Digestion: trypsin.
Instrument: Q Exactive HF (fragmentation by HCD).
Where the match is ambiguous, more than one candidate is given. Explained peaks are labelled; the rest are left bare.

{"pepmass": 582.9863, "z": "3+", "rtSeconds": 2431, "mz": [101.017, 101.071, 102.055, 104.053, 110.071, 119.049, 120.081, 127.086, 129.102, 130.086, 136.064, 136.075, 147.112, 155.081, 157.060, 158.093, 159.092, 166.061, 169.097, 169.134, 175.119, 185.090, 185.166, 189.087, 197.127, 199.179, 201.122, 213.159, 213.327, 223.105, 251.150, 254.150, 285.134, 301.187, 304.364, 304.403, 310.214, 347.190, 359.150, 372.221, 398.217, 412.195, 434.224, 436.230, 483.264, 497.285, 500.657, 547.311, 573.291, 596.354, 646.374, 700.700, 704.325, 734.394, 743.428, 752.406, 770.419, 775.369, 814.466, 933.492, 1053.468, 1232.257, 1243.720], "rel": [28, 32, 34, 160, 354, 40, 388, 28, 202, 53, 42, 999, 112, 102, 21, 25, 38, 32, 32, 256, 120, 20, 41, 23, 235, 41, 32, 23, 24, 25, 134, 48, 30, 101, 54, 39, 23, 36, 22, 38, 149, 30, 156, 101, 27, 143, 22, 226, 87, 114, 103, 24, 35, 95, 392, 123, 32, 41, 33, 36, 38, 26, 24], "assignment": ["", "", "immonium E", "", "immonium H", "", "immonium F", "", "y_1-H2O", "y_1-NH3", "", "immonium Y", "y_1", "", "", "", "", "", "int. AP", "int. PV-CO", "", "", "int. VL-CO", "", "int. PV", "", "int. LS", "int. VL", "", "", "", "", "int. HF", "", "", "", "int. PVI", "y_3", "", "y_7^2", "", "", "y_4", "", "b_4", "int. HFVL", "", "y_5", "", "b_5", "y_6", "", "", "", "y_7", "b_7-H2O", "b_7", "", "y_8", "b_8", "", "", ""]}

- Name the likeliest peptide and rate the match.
  VHFVLSSYAPVISAEK
Estimated confidence: confident

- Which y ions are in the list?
  y1, y3, y4, y5, y6, y7 and y8.

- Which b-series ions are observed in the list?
  b4, b5, b7 and b8.

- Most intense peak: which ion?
  Identity of m/z 136.075: immonium Y - the immonium ion of tyrosine.